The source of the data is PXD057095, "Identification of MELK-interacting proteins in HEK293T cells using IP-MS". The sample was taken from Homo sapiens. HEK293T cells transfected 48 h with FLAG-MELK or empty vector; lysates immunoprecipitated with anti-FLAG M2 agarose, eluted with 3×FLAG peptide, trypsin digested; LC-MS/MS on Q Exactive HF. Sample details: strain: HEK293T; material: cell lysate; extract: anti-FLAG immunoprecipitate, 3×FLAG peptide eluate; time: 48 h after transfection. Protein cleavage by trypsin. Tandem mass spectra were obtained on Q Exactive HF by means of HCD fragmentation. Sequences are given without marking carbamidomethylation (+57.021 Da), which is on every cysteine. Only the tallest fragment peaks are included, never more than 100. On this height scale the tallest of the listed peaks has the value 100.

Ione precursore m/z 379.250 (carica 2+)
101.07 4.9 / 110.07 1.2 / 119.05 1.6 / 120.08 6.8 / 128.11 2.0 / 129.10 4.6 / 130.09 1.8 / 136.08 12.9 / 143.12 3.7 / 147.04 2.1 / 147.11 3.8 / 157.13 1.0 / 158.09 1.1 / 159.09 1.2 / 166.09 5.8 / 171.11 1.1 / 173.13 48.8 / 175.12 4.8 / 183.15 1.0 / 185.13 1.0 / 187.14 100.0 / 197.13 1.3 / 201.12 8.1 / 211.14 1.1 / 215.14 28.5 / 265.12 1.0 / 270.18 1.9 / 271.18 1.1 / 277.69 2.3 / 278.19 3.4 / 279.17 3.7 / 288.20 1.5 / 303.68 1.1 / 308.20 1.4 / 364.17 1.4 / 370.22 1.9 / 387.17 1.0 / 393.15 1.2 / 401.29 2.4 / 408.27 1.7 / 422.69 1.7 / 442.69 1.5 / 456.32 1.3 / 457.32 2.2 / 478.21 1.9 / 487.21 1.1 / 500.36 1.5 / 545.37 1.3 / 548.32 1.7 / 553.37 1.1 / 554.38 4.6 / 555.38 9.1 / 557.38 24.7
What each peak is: {"175.12": "y1", "288.20": "y2", "401.29": "y3", "500.36": "y4", "557.38": "y5", "201.12": "b2", "158.09": "y1-NH3", "271.18": "y2-NH3", "173.13": "a2", "270.18": "internal GVL"}
Interpretation: TVGVLLR
Certainty: confident, 98%
Mods: none
Chemical formula: C34H64N10O9
From protein: ATP-dependent RNA helicase A (DHX9, Q08211)
Position in protein: 490-496
Order not shown by the fragments: T1-V2